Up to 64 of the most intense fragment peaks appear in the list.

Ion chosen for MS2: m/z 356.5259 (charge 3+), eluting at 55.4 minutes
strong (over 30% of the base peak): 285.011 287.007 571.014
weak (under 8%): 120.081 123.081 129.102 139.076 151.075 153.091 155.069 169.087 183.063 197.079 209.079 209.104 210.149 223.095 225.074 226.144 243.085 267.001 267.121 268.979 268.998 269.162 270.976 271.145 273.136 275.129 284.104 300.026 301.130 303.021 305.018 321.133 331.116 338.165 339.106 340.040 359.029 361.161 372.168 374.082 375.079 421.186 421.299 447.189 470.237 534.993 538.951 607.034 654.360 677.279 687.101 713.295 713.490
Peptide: LYHAISNHL
Confidence in the match: 0.90
PTMs: none; Chemical formula: C49H74N14O13; Monoisotopic mass: 1066.5560 Da; Intensity explained: 2%; Source protein: TELO2-interacting protein 2 (TTI2, Q6NXR4); Precursor neutral mass: 1066.556 Da; Stretches of unproven order: L1-H3, A4-I5, S6-N7, H8-L9
Fragment ions: 269.162 y2 +HL | 470.237 y4 +SN | 654.360 y6 +AI

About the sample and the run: The biological material was derived from Homo sapiens. Sample details: material: lung tumor tissue; clinical group: non-small cell lung carcinoma; extract: MHC class I immunoprecipitation (W6/32), eluted peptides. Which protease was used? None; the peptides were measured undigested. MS/MS acquired on orbitrap.